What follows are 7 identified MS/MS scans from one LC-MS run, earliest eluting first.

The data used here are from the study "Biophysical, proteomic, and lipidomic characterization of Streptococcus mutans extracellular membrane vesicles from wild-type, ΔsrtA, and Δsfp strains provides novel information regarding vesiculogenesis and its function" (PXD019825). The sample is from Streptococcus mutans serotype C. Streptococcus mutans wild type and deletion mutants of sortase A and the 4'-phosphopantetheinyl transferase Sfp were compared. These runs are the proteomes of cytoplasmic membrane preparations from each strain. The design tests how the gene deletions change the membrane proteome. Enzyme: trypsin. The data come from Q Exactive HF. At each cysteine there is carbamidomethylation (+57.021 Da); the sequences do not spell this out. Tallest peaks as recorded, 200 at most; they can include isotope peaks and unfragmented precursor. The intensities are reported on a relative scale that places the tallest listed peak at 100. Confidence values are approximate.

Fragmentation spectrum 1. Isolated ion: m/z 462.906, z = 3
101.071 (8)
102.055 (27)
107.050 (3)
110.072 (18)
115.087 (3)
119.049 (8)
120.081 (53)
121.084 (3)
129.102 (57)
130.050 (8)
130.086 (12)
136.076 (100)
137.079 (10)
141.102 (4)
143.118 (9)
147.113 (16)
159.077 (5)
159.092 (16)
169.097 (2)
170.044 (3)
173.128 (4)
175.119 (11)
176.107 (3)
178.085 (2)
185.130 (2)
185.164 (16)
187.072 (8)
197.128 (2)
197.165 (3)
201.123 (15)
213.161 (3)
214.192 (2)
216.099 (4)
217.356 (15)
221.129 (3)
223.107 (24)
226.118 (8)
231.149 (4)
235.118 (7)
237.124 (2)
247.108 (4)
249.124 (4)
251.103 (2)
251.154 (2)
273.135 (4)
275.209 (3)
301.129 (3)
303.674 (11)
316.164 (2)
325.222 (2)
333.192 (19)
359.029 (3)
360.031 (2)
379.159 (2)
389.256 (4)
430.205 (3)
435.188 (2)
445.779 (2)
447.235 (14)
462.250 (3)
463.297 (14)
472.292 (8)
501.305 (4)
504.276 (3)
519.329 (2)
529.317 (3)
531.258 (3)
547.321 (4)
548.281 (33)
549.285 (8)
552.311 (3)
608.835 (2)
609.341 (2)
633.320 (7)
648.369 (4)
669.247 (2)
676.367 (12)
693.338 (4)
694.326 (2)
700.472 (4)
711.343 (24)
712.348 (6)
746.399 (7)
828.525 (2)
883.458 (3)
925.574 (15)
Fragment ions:
y1	147.113
y2	333.192
y3	447.235
y4	548.281
y5	711.343
b3	389.256
b5	547.321
b6	676.367
y1-H2O	129.102
y1-NH3	130.086
y2-NH3	316.164
y3-NH3	430.205
y4-NH3	531.258
y5-H2O	693.338
y5-NH3	694.326
b4-H2O	472.292
b5-H2O	529.317
a2	214.192
a5	519.329
a6	648.369
TG internal	159.077
GE internal	187.072
TN internal	216.099
FT-CO internal	221.129
FT internal	249.124
NW-CO internal	273.135
NW internal	301.129
YTN internal	379.159
FTGE internal	435.188
immonium E	102.055
immonium F	120.081
immonium Y	136.076
immonium W	159.092
immonium F iso1	121.084
immonium Y iso1	137.079
y4 iso1	549.285
y5 iso1	712.348
Call: KIFTGEYTNWK
ID confidence: high, 99%
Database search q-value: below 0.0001
Probable co-eluting peptide: GAFTQHIEESLR, charge 3, m/z 463.24; its peaks: y1 175.119, y4 504.276, y5 633.320, y6 746.399, y7 883.458

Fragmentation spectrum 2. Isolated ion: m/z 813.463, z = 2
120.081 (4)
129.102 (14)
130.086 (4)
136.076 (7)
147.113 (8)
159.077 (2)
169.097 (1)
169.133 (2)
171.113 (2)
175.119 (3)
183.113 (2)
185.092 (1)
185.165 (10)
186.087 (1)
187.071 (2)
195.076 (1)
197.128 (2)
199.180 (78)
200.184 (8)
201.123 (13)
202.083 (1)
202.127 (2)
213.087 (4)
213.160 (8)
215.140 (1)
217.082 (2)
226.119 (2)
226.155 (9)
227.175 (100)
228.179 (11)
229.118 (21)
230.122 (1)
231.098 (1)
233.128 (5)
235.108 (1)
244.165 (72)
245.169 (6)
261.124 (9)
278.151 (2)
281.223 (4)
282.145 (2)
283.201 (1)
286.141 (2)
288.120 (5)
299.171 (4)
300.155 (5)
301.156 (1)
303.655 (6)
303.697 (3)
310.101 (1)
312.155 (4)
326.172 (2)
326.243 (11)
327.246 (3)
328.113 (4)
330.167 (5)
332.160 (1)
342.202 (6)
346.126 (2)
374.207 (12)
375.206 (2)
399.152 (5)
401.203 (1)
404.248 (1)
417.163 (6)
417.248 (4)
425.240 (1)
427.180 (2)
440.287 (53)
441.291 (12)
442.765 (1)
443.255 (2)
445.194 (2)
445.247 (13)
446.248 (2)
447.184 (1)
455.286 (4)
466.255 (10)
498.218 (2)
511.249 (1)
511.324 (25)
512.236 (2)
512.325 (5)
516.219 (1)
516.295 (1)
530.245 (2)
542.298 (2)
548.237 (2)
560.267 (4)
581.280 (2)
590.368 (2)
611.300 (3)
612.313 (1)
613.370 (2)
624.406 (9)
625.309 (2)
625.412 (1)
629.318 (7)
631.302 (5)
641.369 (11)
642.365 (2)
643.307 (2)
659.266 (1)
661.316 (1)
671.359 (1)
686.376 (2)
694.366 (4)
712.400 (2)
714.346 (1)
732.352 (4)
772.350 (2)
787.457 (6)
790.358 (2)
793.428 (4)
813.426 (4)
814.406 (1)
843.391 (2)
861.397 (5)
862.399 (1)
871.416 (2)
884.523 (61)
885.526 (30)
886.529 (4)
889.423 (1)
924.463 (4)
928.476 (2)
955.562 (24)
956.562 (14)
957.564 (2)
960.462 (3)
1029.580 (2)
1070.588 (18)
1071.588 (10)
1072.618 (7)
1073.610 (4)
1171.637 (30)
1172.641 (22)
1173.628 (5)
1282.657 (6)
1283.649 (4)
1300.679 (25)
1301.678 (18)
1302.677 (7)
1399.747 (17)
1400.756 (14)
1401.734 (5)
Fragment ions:
y1	147.113
y2	244.165
y4	440.287
y5	511.324
y6	624.406
y8	884.523
y8++	442.765
y9	955.562
y10	1070.588
y11	1171.637
y12	1300.679
y13	1399.747
b2	227.175
b3	326.243
b4	455.286
b6	671.359
y1-H2O	129.102
y1-NH3	130.086
y2-H2O	226.155
y12-H2O	1282.657
a2	199.180
DA-CO internal	159.077
AP internal	169.097
PV-CO internal	169.133
LV-CO internal	185.165
DA internal	187.071
PV internal	197.128
VE-CO internal	201.123
ET-H2O internal	213.087
LV internal	213.160
TD internal	217.082
VE internal	229.118
ET internal	231.098
PY-CO internal	233.128
PY internal	261.124
TDA internal	288.120
VET-H2O internal	312.155
ETD-H2O internal	328.113
VET internal	330.167
APY internal	332.160
LVE internal	342.202
ETD internal	346.126
PYL internal	374.207
ETDA internal	417.163
VETD internal	445.194
APYL internal	445.247
DAPY internal	447.184
PYLAP internal	542.298
PYLAPV internal	641.369
immonium Y	136.076
a2 iso1	200.184
VE-CO internal iso1	202.127
b2 iso1	228.179
VE internal iso1	230.122
y2 iso1	245.169
b3 iso1	327.246
y4 iso1	441.291
APYL internal iso1	446.248
y5 iso1	512.325
y6 iso1	625.412
y8 iso1	885.526
y8 iso2	886.529
y9 iso1	956.562
y9 iso2	957.564
y10 iso1	1071.588
y11 iso1	1172.641
y12-H2O iso1	1283.649
y12 iso1	1301.678
y12 iso2	1302.677
y13 iso1	1400.756
Call: ILVETDAPYLAPVPK
ID confidence: high, 99%
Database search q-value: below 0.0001

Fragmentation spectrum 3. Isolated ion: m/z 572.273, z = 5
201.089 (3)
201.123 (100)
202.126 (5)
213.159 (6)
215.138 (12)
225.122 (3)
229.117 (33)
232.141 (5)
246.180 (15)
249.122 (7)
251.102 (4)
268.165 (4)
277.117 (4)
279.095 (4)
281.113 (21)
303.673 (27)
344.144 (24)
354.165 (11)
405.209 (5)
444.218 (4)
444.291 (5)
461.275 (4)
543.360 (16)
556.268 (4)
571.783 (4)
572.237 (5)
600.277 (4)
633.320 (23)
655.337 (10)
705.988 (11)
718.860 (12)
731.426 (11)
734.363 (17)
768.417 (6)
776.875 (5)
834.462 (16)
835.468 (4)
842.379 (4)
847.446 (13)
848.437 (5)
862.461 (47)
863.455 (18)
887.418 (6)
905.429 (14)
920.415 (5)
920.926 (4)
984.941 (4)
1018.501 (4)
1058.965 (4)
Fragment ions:
y2	246.180
y14++	842.379
y16++	920.415
y17++	984.941
y18+++	705.988
b2	229.117
b3	344.144
b9	1018.501
a2	201.123
a2 iso1	202.126
Call: DIDLVSVFEGVGHWNHGDM[+15.9949]TKEEVK
ID confidence: fairly high, 90%
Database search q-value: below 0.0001

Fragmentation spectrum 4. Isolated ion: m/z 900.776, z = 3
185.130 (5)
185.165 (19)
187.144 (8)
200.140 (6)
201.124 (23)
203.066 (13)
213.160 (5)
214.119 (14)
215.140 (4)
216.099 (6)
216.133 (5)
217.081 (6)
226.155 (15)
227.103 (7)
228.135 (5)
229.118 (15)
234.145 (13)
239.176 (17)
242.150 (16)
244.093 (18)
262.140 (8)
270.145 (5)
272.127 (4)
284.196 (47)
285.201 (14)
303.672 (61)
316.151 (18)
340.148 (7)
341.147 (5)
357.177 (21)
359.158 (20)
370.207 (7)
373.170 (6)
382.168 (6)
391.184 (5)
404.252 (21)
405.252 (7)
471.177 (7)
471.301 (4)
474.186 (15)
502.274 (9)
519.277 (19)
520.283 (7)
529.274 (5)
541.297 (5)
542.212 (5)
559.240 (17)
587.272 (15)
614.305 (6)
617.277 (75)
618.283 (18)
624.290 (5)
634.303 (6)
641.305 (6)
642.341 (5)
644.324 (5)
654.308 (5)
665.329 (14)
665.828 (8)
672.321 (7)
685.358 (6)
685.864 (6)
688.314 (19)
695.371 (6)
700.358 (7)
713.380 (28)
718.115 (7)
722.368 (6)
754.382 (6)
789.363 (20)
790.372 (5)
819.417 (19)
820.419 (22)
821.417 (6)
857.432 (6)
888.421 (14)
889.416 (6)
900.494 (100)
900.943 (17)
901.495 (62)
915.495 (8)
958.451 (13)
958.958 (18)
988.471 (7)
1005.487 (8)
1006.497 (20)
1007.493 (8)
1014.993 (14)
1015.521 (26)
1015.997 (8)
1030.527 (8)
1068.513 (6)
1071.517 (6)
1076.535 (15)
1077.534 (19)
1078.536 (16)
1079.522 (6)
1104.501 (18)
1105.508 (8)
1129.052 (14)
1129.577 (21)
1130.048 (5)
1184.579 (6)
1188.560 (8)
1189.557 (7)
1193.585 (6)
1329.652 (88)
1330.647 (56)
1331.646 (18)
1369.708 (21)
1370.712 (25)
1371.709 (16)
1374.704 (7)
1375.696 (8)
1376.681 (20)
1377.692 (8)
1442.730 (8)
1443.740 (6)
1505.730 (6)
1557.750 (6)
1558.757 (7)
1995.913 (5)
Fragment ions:
y2	262.140
y3	391.184
y5	617.277
y6	688.314
y7	789.363
y8	888.421
y10	1104.501
y12	1329.652
y12++	665.329
y13	1442.730
y14	1557.750
y16++	857.432
y18++	958.451
y19++	1014.993
y21++	1129.052
b2	203.066
b3	316.151
b5	559.240
b6	672.321
y3-H2O	373.170
y15-NH3++	820.419
y19-NH3++	1006.497
y22-NH3++	1184.579
b5-NH3	542.212
b6-H2O	654.308
a6	644.324
TAP internal	270.145
DIQ internal	357.177
DSGV internal	359.158
PKTDV internal	541.297
PKTDVT internal	642.341
y5 iso1	618.283
y12++ iso1	665.828
y7 iso1	790.372
y18++ iso1	958.958
y10 iso1	1105.508
y12 iso1	1330.647
y12 iso2	1331.646
y13 iso1	1443.740
y14 iso1	1558.757
Call: SDIQDLLDSGVDIPKTDVTAPEEDK
ID confidence: high, 99%
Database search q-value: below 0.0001

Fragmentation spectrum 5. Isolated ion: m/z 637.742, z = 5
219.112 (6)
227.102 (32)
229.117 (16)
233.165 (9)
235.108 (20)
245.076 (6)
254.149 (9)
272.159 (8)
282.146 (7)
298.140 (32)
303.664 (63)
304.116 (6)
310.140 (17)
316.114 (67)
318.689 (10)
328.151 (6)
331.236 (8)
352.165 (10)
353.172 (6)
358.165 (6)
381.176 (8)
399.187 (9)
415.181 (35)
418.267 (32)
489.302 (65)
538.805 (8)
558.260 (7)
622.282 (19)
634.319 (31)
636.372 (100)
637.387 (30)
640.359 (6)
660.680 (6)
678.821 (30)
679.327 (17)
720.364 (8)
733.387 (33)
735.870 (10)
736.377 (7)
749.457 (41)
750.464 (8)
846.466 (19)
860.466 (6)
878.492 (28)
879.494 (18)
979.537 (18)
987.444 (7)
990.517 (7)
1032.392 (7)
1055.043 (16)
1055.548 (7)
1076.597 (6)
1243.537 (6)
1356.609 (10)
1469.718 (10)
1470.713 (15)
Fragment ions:
y3	331.236
y4	418.267
y5	489.302
y6++	318.689
y7	749.457
y8	878.492
y9	979.537
y10	1076.597
y10++	538.805
b6	720.364
b9++	558.260
b10	1243.537
b10++	622.282
b11++	678.821
b12	1469.718
b18++	1055.043
b6-NH3++	352.165
a2	235.108
FA internal	219.112
PE internal	227.102
ASL-H2O internal	254.149
ASL internal	272.159
PEA internal	298.140
PTE-H2O internal	310.140
PTE internal	328.151
PEAT internal	399.187
b11++ iso1	679.327
y7 iso1	750.464
y8 iso1	879.494
b18++ iso1	1055.548
b12 iso1	1470.713
Call: DFKDTLHEEQLIKIPEATPTELFASLAK
ID confidence: fairly high, 90%
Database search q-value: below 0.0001

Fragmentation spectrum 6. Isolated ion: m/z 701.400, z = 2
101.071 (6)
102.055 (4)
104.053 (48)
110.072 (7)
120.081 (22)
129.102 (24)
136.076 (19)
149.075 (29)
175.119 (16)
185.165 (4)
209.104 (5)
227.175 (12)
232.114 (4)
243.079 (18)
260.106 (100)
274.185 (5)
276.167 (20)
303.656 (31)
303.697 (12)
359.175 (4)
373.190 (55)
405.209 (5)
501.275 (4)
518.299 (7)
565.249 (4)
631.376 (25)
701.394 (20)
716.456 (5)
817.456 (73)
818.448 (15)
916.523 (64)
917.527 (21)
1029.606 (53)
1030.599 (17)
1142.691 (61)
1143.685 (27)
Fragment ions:
y1	175.119
y2	276.167
y3	405.209
y4	518.299
y5	631.376
y6	817.456
y7	916.523
y8	1029.606
y9	1142.691
b2	260.106
b3	373.190
b2-NH3	243.079
a2	232.114
LL internal	227.175
immonium Q	101.071
immonium E	102.055
immonium M	104.053
y7 iso1	917.527
y9 iso1	1143.685
Call: MQLLVWLLETR
ID confidence: high, 99%
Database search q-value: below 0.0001

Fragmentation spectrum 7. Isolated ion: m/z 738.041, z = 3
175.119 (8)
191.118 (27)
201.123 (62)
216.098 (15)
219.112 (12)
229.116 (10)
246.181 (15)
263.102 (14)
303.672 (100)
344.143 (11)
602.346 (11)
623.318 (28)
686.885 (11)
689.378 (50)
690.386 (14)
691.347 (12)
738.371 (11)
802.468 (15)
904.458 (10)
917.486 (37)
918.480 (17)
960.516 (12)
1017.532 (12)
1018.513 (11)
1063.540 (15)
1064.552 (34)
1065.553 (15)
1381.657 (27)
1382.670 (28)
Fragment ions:
y2	246.181
y5	602.346
y6	689.378
y7	802.468
y8	917.486
y9	1064.552
b11	960.516
b12	1017.532
y6 iso1	690.386
y9 iso1	1065.553
Call: LGVMGALGGFGGMFDLSQLDVK
ID confidence: fairly high, 90%
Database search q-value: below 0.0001